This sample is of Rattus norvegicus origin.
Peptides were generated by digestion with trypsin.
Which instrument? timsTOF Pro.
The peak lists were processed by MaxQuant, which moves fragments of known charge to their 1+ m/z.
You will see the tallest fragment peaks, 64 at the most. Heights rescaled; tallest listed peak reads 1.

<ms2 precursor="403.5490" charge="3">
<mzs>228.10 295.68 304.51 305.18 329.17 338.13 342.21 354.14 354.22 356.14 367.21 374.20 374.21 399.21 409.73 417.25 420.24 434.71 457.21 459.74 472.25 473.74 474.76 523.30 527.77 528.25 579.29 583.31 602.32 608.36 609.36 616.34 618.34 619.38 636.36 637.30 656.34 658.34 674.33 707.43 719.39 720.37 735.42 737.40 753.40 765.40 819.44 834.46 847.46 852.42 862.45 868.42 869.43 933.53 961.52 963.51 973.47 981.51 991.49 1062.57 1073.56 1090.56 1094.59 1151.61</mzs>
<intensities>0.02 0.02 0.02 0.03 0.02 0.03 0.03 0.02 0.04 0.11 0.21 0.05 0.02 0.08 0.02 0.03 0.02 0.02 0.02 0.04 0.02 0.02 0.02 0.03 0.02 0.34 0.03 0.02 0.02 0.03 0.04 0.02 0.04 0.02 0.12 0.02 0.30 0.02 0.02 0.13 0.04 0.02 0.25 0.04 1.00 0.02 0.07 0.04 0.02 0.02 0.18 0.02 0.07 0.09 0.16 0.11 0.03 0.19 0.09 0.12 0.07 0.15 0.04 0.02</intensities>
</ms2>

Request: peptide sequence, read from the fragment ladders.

The precursor ion at m/z 403.5490 carries charge 3+, so its neutral mass is 1207.625 Da.

y ions read from the C-terminal end; the starting point is water plus a proton (19.018):
y? 399.21: +380.19 = a gap (residues unknown)
y? 528.25: +129.04 = E
y? 656.34: +128.09 = K
y? 753.40: +97.06 = P
y? 868.42: +115.02 = D
y? 981.51: +113.09 = L/I
y? 1094.59: +113.08 = L/I
y? 1151.61: +57.02 = G
From the last y ion to the intact peptide (MH+): 57.02 = G

These steps get as far as GGLLDPKE<380.19>, leaving the gaps open. Read L as L or I.

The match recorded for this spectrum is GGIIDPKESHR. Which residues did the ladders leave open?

SHR weighs 380.192, for the gap of 380.19.
Total: 1207.631 Da calculated, 1207.625 Da from the precursor.

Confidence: confident
Labelled peaks:
mz,ion
354.14,ESH internal
399.21,y3
434.71,y7++
528.25,y4
579.29,PKESH internal
656.34,y5
753.40,y6
868.42,y7
981.51,y8
1094.59,y9
1151.61,y10